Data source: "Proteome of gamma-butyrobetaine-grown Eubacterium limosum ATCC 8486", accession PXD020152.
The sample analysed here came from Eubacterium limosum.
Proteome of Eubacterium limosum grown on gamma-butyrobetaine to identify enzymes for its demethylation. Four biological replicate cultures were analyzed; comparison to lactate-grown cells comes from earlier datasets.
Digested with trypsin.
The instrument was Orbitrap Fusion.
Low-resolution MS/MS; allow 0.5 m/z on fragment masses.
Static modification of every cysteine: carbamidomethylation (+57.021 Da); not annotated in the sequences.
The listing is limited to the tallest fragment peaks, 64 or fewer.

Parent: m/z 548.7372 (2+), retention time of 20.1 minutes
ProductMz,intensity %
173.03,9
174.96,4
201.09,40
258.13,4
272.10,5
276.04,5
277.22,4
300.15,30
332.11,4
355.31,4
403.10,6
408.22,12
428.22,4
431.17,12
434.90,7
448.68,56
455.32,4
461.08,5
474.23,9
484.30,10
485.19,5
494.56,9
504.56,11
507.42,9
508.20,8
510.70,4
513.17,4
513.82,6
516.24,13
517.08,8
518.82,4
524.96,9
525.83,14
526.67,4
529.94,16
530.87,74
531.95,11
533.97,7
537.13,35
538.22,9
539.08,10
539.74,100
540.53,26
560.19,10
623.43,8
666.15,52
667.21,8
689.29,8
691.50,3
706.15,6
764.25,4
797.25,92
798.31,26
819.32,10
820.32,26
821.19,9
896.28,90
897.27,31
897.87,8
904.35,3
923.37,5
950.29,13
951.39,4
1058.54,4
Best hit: AEVMEECTK (99%)
Formula: C43H73N11O18S2
Matched intensity: 62%
Measured neutral mass: 1095.460 Da
Peak assignments: a2 (173.03); b2 (201.09); a3 (272.10); b3 (300.15); y3 (408.22); b4 (431.17); y7++ (448.68); y8++ (513.17); y4 (537.13); y4 M+1 (538.22); precursor-H2O++ (539.74); b5 (560.19); y5 (666.15); y5 M+1 (667.21); b6 (689.29); y6 (797.25); y6 M+1 (798.31); y7 (896.28); y7 M+1 (897.27); b8 (950.29); b8 M+1 (951.39)